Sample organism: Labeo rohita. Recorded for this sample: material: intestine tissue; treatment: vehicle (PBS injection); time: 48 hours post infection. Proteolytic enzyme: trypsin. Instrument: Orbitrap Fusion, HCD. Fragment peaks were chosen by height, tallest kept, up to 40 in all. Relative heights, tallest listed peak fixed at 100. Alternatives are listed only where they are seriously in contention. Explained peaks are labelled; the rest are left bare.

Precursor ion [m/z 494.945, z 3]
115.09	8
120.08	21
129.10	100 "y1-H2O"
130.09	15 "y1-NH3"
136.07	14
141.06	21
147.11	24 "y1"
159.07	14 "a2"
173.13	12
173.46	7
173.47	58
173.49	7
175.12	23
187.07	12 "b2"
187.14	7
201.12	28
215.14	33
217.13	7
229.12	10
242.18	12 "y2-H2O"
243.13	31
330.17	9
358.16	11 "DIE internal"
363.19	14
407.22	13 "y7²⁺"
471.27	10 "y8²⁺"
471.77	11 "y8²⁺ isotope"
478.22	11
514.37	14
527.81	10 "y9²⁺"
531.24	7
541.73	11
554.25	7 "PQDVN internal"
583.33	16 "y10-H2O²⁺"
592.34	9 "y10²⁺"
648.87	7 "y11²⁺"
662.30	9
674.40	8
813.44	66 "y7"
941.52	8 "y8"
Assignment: ADIEIKPQDVNIK (firm, 99%)
PTMs: none
Monoisotopic mass: 1481.8090 Da
Intensity explained: 48%
Cleavages seen: 6 of 12
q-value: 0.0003
From protein: Neuroblast differentiation-associated AHNAK isoform X1 (ROHU_014471, A0A498NSX2)
Location: 677-689
Order taken from the database: A1-D2, P7-I12